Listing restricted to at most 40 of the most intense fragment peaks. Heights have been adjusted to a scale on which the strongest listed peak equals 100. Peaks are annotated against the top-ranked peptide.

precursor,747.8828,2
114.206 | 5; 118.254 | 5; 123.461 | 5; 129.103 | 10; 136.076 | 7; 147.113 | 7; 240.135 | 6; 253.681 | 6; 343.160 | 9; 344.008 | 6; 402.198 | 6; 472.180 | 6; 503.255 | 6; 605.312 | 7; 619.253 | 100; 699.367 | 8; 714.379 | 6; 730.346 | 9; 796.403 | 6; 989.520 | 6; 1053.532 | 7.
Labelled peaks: y1-H2O = 129.103 | imm. Y = 136.076 | y1 = 147.113 | b4 = 343.160 | y10++ = 605.312 | b7 = 699.367 | y6 = 796.403 | y8 = 1053.532
Top candidate: ADVGVKEPM(+15.99)YIEK
How sure: 90%
Modifications: oxidation on M9
Formula: C66H107N15O22S
Precursor mass error: +5.0 ppm
Matched intensity: 26%
Bonds covered: 5 of 12
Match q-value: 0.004
Measured neutral mass: 1493.751 Da
Order not fixed by the main ion series: A1-V3, K6-E7, P8-E12

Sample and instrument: Species of origin: Saccharomyces cerevisiae. Sample conditions: material: mitochondria; genotype: wild type; method: Orbitrap Exploris 480, DDA positive mode. For digestion, trypsin was used. Ion dissociation was performed by HCD.